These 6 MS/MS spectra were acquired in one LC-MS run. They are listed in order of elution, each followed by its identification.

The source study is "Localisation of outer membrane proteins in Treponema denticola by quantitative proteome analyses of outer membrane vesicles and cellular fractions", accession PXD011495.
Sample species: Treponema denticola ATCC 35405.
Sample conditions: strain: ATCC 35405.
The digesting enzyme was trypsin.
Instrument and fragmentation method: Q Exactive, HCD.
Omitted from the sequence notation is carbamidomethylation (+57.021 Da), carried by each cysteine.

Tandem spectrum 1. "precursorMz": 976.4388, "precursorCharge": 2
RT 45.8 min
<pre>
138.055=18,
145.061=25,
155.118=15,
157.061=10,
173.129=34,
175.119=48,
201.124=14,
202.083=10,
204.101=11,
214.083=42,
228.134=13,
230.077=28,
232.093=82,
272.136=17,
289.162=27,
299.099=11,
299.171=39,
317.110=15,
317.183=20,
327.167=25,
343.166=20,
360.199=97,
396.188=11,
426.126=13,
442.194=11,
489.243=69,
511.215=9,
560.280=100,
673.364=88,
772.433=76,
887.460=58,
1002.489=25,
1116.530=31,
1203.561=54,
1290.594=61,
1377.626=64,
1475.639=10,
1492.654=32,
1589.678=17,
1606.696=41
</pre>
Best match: SGSINDSSSNDDVLAEANR with an M+1 precursor
How sure: confident
Mods: none | Explained intensity: 89% | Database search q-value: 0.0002 | Measured neutral mass: 1950.863 Da (M+1 peak)
Ions assigned: 560.280 (y5) | 360.199 (y3) | 673.364 (y6) | 232.093 (b3) | 772.433 (y7) | 489.243 (y4) | 1377.626 (y13) | 1290.594 (y12) | 887.460 (y8) | 1203.561 (y11) | 175.119 (y1) | 214.083 (b3-H2O) | 1606.696 (y15) | 173.129 (int. SI-CO) | 1492.654 (y14) | 1116.530 (y10) | 230.077 (int. ND) | 289.162 (y2) | 327.167 (b4-H2O) | 1002.489 (y9) | 145.061 (b2) | 272.136 (y2-NH3) | 1589.678 (y15-NH3) | 317.110 (int. NDS) | 201.124 (int. SI) | 228.134 (int. IN) | 299.099 (int. NDS-H2O) | 442.194 (b5-NH3) | 204.101 (a3) | 202.083 (int. SN) | 1475.639 (y14-NH3)

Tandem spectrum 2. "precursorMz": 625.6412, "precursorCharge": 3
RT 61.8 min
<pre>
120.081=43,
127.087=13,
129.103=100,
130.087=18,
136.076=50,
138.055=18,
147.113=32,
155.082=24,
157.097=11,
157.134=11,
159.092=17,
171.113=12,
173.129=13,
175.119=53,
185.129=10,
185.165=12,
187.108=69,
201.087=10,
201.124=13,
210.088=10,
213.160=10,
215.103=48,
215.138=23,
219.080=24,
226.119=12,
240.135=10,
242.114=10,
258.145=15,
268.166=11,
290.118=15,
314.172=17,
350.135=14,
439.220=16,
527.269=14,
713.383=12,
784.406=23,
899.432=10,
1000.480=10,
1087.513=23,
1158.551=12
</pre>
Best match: DVVLAM[Oxidation]AASTDSGINTHR with an M+1 precursor
How sure: confident
Mods: oxidation on M6 | Explained intensity: 37% | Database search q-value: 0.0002 | Measured neutral mass: 1873.902 Da (M+1 peak)
Ions assigned: 187.108 (a2) | 175.119 (y1) | 215.103 (b2) | 784.406 (y7) | 1087.513 (y10) | 314.172 (b3) | 258.145 (int. SGI) | 290.118 (int. AM[Oxidation]A) | 527.269 (y4) | 1158.551 (y11) | 1000.480 (y9) | 899.432 (y8) | 240.135 (int. SGI-H2O)

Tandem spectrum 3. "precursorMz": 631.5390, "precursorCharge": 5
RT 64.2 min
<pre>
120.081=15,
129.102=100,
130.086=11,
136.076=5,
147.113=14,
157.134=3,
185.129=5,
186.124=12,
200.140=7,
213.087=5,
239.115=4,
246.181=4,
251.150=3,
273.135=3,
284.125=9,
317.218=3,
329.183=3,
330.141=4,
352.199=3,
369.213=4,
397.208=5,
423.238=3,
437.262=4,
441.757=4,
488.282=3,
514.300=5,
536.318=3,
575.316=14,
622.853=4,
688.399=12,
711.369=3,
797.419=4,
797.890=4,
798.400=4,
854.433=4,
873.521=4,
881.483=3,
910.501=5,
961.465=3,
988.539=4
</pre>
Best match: AKEGKPDAIIALTHIDSFQEDGKISGNAVK with an M+1 precursor
How sure: confident
Mods: none | Explained intensity: 79% | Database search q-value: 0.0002 | Measured neutral mass: 3152.659 Da (M+1 peak)
Ions assigned: 129.102 (y1-H2O) | 120.081 (imm(F)) | 147.113 (y1) | 575.316 (y6) | 688.399 (y7) | 130.086 (y1-NH3) | 284.125 (int. PDA) | 200.140 (b2) | 514.300 (b5) | 910.501 (b9) | 397.208 (int. PDAI) | 246.181 (y2) | 854.433 (y16++) | 873.521 (y9) | 330.141 (int. SGNA) | 437.262 (y9++) | 797.419 (b8) | 988.539 (y10) | 797.890 (y15++) | 317.218 (y3) | 329.183 (b3) | 352.199 (int. LTH) | 423.238 (int. ALTH) | 488.282 (y5)

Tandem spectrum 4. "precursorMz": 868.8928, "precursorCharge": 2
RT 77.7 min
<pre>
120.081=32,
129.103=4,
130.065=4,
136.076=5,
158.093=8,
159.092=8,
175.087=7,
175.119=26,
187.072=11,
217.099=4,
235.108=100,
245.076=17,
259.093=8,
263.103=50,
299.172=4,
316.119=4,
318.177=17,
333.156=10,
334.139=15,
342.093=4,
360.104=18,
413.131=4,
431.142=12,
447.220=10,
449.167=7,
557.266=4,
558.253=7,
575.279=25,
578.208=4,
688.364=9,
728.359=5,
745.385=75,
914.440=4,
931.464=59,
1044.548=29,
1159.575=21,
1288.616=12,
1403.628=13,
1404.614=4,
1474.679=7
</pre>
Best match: DFADEDLWGIQEE[Methyl]R
How sure: probable
Mods: methylation on E13 | Precursor mass error: +1.2 ppm | Explained intensity: 90% | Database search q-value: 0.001 | Measured neutral mass: 1735.771 Da
Ions assigned: 235.108 (a2) | 745.385 (y6) | 931.464 (y7) | 263.103 (b2) | 120.081 (imm(F)) | 1044.548 (y8) | 175.119 (y1) | 575.279 (y4) | 1159.575 (y9) | 360.104 (int. DED) | 318.177 (y2) | 245.076 (int. DE) | 334.139 (b3) | 431.142 (int. ADED) | 1288.616 (y10) | 187.072 (int. AD) | 447.220 (y3) | 688.364 (y5) | 159.092 (imm(W)) | 158.093 (y1-NH3) | 1474.679 (y12) | 449.167 (b4) | 558.253 (y4-NH3) | 728.359 (y6-NH3) | 557.266 (y4-H2O) | 914.440 (y7-NH3) | 342.093 (int. DED-H2O) | 299.172 (int. GIQ) | 578.208 (b5)

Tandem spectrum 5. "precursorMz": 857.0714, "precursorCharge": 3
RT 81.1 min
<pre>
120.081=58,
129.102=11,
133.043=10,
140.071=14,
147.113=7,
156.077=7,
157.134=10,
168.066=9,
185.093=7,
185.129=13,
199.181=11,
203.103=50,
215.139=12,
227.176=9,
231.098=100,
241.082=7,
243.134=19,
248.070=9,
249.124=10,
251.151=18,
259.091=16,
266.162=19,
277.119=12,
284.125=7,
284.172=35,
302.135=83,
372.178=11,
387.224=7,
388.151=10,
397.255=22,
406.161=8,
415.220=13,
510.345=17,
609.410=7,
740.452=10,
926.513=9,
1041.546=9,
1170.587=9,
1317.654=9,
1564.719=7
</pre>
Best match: TEALLEEFASCFEDADMVILHK with an M+1 precursor
How sure: confident
Mods: only the fixed ones | Explained intensity: 95% | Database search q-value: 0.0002 | Measured neutral mass: 2568.192 Da (M+1 peak)
Ions assigned: 231.098 (b2) | 302.135 (b3) | 120.081 (imm(F)) | 203.103 (a2) | 284.172 (y2) | 397.255 (y3) | 266.162 (y2-H2O) | 243.134 (int. LE) | 251.151 (int. LH) | 510.345 (y4) | 259.091 (int. EE) | 415.220 (b4) | 185.129 (int. AL) | 215.139 (int. LE-CO) | 277.119 (int. EF) | 372.178 (int. LEE) | 199.181 (int. LL-CO) | 129.102 (y1-H2O) | 249.124 (int. EF-CO) | 388.151 (int. EEF-H2O) | 740.452 (y6) | 157.134 (int. AL-CO) | 133.043 (imm(C(cam))) | 1041.546 (y9) | 227.176 (int. LL) | 248.070 (int. SC) | 1317.654 (y11) | 1170.587 (y10) | 926.513 (y8) | 406.161 (int. EEF) | 147.113 (y1) | 609.410 (y5) | 284.125 (b3-H2O) | 387.224 (a4) | 241.082 (int. EE-H2O) | 1564.719 (y13)

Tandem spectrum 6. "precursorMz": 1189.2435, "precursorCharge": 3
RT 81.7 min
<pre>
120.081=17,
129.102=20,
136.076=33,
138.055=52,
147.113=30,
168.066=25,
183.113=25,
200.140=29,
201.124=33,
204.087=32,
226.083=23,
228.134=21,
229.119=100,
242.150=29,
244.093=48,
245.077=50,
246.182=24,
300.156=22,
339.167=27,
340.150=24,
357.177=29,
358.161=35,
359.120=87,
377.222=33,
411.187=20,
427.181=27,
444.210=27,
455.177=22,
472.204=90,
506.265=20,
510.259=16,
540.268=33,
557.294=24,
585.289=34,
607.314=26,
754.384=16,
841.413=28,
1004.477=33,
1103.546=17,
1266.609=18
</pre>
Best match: IDENIQLDAVEYIESSHTLQYVYSFTEMVK with an M+1 precursor
How sure: probable
Mods: none | Explained intensity: 82% | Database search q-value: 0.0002 | Measured neutral mass: 3564.709 Da (M+1 peak)
Ions assigned: 229.119 (b2) | 472.204 (b4) | 359.120 (int. DEN) | 245.077 (int. DE) | 244.093 (int. EN) | 358.161 (b3) | 585.289 (b5) | 136.076 (imm(Y)) | 1004.477 (y8) | 201.124 (a2) | 377.222 (y3) | 147.113 (y1) | 242.150 (int. IQ) | 200.140 (int. NI-CO) | 357.177 (int. ENI) | 841.413 (y7) | 444.210 (a4) | 339.167 (int. ENI-H2O) | 607.314 (y5) | 557.294 (a5) | 340.150 (b3-H2O) | 246.182 (y2) | 226.083 (int. EN-H2O) | 455.177 (b4-NH3) | 300.156 (int. LDA) | 228.134 (int. NI) | 506.265 (y4) | 129.102 (y1-H2O) | 1266.609 (y10) | 1103.546 (y9) | 120.081 (imm(F)) | 754.384 (y6)